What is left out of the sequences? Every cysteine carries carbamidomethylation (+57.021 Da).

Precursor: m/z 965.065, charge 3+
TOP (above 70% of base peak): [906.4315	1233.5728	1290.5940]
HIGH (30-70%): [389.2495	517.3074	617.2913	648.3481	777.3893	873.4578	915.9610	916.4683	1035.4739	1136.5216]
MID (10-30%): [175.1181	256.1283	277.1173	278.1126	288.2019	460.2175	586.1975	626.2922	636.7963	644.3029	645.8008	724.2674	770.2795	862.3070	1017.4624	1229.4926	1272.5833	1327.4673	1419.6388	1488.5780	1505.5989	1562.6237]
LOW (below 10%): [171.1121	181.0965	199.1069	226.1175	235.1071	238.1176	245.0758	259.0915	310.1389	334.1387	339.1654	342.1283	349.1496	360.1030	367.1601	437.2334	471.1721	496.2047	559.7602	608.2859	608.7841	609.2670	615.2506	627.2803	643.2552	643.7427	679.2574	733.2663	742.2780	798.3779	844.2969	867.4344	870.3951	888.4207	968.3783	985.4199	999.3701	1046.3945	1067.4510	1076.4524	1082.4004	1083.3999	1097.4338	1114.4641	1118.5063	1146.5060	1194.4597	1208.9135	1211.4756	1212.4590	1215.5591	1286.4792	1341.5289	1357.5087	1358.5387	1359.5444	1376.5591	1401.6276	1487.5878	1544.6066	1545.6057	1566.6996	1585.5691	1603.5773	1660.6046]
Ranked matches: {"YNLS[+79.9663]PSPEDEDFEGPTEEEMQTLR": "95%"}
Mods: phosphorylation on S4 | Intensity explained: 74% | Cleavages seen: 17 of 23
Ion assignments:
int. PT-CO: 171.1121
y1: 175.1181
int. PT-H2O: 181.0965
int. PT: 199.1069
int. GPT-H2O: 238.1176
int. ED: 245.0758
int. GPT: 256.1283
int. EE: 259.0915
int. FE: 277.1173
b2: 278.1126
y2: 288.2019
int. FEG: 334.1387
int. PED: 342.1283
int. DED: 360.1030
y3: 389.2495
b4-H3PO4: 460.2175
int. PEDE: 471.1721
y4: 517.3074
y9-H2O++: 559.7602
int. PEDED: 586.1975
y10-H2O++: 608.2859
y10-H2O++ isotope: 608.7841
y10++: 617.2913
y11-H2O++: 636.7963
b6-H3PO4: 644.3029
y11++: 645.8008
y5: 648.3481
b6-H2O: 724.2674
int. PEDEDF: 733.2663
b6: 742.2780
y6: 777.3893
b8-H3PO4: 870.3951
y7-H2O: 888.4207
y7: 906.4315
b8: 968.3783
b9-H3PO4: 985.4199
y8-H2O: 1017.4624
y8: 1035.4739
y18-H2O++: 1067.4510
y18++: 1076.4524
b9: 1083.3999
b10-H3PO4: 1114.4641
y9-H2O: 1118.5063
y9: 1136.5216
y10-H2O: 1215.5591
b11-H3PO4: 1229.4926
y10: 1233.5728
y11-H2O: 1272.5833
y11: 1290.5940
b11: 1327.4673
b12-H3PO4: 1376.5591
y12-H2O: 1401.6276
y12: 1419.6388
b13-H3PO4: 1505.5989
b14-H3PO4: 1562.6237
y13: 1566.6996
b13-H2O: 1585.5691
b13: 1603.5773
b14: 1660.6046

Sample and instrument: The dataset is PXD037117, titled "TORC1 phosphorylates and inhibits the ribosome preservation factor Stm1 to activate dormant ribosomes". Species listed for the study: Saccharomyces cerevisiae and Homo sapiens. The sample: extract: phosphopeptides (Fe(III)-IMAC enrichment). Spectra from Orbitrap Fusion Lumos.